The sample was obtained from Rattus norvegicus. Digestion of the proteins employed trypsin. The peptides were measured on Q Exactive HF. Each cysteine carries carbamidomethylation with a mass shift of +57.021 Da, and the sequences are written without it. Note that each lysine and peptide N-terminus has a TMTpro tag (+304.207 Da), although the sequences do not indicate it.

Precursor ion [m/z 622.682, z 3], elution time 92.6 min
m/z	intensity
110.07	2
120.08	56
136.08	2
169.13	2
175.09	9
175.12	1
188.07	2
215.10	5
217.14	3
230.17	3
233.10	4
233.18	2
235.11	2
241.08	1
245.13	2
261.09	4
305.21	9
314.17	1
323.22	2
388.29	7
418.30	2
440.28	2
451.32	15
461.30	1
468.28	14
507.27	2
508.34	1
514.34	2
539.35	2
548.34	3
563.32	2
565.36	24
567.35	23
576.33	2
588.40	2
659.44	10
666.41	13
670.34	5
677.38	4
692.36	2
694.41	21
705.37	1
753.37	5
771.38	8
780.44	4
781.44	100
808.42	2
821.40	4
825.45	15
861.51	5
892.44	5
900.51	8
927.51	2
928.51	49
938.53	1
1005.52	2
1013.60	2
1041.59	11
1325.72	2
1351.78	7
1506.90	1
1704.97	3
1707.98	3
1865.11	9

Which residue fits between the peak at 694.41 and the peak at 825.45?
Taking the difference yields 131.04, in agreement with methionine (M), residue mass 131.04.

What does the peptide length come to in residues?
A total of 10 residues.

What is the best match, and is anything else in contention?
  YVVDFLMENK (99%)

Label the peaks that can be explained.
120.08 (imm(F)), 136.08 (imm(Y)), 215.10 (internal-VD), 217.14 (internal-LM-CO), 233.10 (internal-ME-CO), 245.13 (internal-LM), 261.09 (internal-ME), 305.21 (intact tag), 314.17 (internal-VVD), 440.28 (a1), 451.32 (y1), 468.28 (b1), 539.35 (a2), 548.34 (y2-NH3), 565.36 (y2), 567.35 (b2), 666.41 (b3), 677.38 (y3-NH3), 694.41 (y3), 781.44 (b4), 808.42 (y4-NH3), 825.45 (y4), 900.51 (a5), 928.51 (b5), 938.53 (y5), 1013.60 (a6), 1041.59 (b6)